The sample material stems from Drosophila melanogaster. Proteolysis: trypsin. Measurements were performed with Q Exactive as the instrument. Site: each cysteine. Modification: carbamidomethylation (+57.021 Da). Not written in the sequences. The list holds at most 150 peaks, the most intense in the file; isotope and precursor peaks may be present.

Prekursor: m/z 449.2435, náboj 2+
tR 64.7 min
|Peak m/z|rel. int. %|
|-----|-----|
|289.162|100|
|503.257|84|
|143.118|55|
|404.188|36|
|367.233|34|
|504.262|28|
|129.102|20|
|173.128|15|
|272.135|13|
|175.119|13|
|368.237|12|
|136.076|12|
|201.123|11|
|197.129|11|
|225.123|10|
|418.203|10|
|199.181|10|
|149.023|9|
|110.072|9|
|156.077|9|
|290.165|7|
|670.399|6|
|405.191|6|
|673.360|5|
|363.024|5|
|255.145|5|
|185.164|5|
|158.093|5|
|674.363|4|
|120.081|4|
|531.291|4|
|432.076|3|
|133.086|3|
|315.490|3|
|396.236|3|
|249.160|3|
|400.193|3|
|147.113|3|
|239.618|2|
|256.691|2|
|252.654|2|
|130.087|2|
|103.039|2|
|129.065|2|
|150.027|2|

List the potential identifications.
- [Gln->pyro-Glu]-QLGIVDNR (confidence 99%)

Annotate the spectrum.
158.093 y1-NH3 | 175.119 y1 | 197.129 a2 | 225.123 b2 | 272.135 y2-NH3 | 289.162 y2 | 290.165 y2 isotope | 404.188 y3 | 405.191 y3 isotope | 503.257 y4 | 504.262 y4 isotope | 673.360 y6 | 674.363 y6 isotope